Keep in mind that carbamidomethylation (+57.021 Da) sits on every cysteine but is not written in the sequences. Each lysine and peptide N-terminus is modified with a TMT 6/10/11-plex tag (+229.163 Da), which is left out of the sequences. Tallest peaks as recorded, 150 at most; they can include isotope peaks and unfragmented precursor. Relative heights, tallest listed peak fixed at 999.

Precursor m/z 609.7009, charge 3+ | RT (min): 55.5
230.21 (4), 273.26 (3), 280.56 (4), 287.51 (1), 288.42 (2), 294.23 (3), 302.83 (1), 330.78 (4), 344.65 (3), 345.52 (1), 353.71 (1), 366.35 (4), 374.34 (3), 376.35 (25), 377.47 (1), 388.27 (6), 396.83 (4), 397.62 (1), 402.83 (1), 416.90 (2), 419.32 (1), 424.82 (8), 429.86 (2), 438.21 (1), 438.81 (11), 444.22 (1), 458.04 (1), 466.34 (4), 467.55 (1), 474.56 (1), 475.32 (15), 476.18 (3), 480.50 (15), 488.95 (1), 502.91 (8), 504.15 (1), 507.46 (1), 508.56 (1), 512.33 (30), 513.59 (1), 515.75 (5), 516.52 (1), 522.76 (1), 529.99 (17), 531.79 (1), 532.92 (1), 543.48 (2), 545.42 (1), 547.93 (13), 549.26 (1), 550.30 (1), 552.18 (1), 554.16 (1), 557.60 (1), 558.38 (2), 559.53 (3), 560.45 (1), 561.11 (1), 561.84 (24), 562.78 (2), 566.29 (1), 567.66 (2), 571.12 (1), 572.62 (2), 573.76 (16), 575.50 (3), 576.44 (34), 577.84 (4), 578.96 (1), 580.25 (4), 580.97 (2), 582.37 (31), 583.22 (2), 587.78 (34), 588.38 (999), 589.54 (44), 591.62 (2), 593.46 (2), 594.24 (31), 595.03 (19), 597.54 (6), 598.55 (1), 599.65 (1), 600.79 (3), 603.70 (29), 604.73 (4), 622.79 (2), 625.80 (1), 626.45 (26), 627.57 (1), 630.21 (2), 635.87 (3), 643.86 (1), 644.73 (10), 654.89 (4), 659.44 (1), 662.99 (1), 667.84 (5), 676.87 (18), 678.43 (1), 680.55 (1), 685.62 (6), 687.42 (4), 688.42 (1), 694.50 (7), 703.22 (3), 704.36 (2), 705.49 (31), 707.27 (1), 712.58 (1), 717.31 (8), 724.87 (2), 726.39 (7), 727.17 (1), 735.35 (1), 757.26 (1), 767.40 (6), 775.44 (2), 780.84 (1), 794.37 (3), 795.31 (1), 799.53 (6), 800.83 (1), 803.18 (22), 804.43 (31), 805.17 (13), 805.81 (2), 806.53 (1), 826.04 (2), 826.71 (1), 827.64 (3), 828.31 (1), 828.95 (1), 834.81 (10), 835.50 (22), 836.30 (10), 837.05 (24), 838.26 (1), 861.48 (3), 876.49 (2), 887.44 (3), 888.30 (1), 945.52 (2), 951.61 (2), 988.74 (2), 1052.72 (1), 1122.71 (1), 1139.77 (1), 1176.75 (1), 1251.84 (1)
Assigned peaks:
| m/z | ion |
|---|---|
| 376.35 | y1 +K |
| 576.44 | y3 +TV |
| 705.49 | y4 +E |
| 804.43 | y5 +V |
| 512.33 | b5++ |
| 626.45 | b7++ +VE |
| 603.70 | precursor-H2O+++ |
| 377.47 | y1 iso1 |
Match: KTSTM(ox)VETVK
Chance of being right: 0.90
PTMs: oxidation on M5; Mass error: +0.9 ppm; Share of listed intensity explained: 11%; Cleavages seen: 4 of 9; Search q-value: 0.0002; Protein: Histone H2A (PAPYR_2295, A0ABQ8UQ26); Species: Paratrimastix pyriformis; Precursor neutral mass: 1826.081 Da; Order not fixed by the main ion series: K1-M5, T8-V9

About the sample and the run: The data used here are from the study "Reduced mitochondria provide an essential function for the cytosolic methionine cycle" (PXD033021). Taxonomy: Paratrimastix pyriformis. Conditions of this sample: material: cells; tmt channels: differential centrifugation subcellular fractions (LOPIT). Peptides were produced with trypsin as the protease. Acquisition: CID on Orbitrap Fusion. Low-resolution MS/MS; allow 0.5 m/z on fragment masses.